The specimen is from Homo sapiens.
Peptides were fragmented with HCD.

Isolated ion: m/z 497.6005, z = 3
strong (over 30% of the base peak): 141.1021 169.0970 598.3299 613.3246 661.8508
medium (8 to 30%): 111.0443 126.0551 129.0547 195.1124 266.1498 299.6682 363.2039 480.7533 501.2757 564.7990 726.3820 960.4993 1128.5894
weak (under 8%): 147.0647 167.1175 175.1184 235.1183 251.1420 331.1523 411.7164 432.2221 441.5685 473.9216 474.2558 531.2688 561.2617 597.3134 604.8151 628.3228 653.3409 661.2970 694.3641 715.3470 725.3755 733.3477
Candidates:
1) APPPPAPHQPPAASR (confidence 99%)
PTMs: none; Formula: C67H103N21O18; Monoisotopic mass: 1489.7790 Da; Precursor mass error: +0.5 ppm; Cleavages seen: 10 of 14; Observed mass: 1489.780 Da
Identified fragments: 613.3246 -> y12²⁺, 661.8508 -> y13²⁺, 598.3299 -> y6, 141.1021 -> a2, 169.0970 -> b2, 1128.5894 -> y11, 564.7990 -> y11²⁺, 960.4993 -> y9, 299.6682 -> y6²⁺, 363.2039 -> b4, 480.7533 -> y9²⁺, 195.1124 -> int. PP, 266.1498 -> b3, 726.3820 -> y7, 501.2757 -> y5, 235.1183 -> int. PH, 474.2558 -> y14³⁺ 13C, 604.8151 -> y12-NH3²⁺, 597.3134 -> int. PPPAPH, 473.9216 -> y14³⁺, 653.3409 -> y13-NH3²⁺, 628.3228 -> int. PPAPHQ, 441.5685 -> y13³⁺, 432.2221 -> y8²⁺, 251.1420 -> y5²⁺, 167.1175 -> int. PP-CO, 175.1184 -> y1, 531.2688 -> int. PAPHQ